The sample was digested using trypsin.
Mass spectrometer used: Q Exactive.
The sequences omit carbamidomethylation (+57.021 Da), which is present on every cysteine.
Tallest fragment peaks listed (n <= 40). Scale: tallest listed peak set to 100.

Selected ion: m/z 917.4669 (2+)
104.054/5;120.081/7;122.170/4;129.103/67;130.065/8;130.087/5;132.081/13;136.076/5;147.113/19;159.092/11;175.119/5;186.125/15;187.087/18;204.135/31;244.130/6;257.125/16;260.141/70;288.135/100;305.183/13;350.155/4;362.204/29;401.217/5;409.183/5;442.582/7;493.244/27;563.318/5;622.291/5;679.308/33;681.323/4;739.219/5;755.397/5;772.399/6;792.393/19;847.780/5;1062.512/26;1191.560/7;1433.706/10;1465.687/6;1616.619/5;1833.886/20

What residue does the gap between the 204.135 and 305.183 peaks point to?
The gap comes to 101.048. The residue that fits is threonine (T), residue mass 101.048.

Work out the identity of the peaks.
immonium M	104.054
y1-H2O	129.103
y1-NH3	130.087
y1	147.113
immonium W	159.092
y2-H2O	186.125
y2	204.135
internal DK	244.130
a2	260.141
b2	288.135
y3	305.183
y4	362.204
b3	401.217
y5	493.244
y6	622.291
y7	679.308
b6	772.399
y8	792.393
y14	1433.706

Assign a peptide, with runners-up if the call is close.
TWIDKQGNVLGEMGTGK
Est. probability: 99%

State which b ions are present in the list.
b2, b3 and b6.

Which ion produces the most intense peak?
m/z 288.135 corresponds to b2, i.e. the first 2 residues (TW), charge 1+.

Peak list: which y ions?
y1, y2, y3, y4, y5, y6, y7, y8 and y14.

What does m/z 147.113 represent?
The peak at m/z 147.113 comes from y1, that is, the last residue (K), charge 1+.